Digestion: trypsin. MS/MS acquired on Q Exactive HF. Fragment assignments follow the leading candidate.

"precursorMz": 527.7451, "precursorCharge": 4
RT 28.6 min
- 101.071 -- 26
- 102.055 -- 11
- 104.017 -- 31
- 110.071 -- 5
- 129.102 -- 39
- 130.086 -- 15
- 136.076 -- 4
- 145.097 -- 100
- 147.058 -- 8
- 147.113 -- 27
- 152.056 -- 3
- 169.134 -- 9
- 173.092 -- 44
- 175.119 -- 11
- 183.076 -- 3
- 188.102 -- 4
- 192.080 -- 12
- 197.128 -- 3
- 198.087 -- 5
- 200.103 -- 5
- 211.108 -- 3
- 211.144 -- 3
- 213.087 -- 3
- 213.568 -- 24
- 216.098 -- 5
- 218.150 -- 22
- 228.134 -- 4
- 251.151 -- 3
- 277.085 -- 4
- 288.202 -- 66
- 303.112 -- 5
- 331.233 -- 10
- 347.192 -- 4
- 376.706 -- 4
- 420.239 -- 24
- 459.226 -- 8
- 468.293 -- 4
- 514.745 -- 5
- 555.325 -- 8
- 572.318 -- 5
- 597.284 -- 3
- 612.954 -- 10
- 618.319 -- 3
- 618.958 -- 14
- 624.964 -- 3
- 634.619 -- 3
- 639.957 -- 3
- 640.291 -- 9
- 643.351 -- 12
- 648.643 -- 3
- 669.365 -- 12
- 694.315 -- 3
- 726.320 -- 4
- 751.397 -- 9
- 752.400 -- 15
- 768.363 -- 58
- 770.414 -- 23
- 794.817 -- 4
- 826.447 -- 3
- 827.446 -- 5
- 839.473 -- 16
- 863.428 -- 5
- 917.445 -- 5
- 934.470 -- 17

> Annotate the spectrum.
147.11 -> y1; 218.15 -> y2; 331.23 -> y3; 468.29 -> y4; 555.33 -> y5; 669.37 -> y6; 770.41 -> y7; 917.45 -> y8; 459.23 -> y8^2+; 173.09 -> b2; 129.10 -> y1-H2O; 130.09 -> y1-NH3; 752.40 -> y7-H2O; 376.71 -> y7-H2O^2+; 514.75 -> y9-H2O^2+; 145.10 -> a2; 101.07 -> Q immonium; 102.06 -> E immonium; 110.07 -> H immonium

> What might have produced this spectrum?
TAQDKIEEM[Oxidation]EM[Oxidation]TNSHLAK (0.99)

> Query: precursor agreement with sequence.
Referenced to the computed m/z of 527.7463, the error is -2.3 ppm.

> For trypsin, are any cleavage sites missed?
Total missed: 1 (after K5).

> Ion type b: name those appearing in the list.
b2.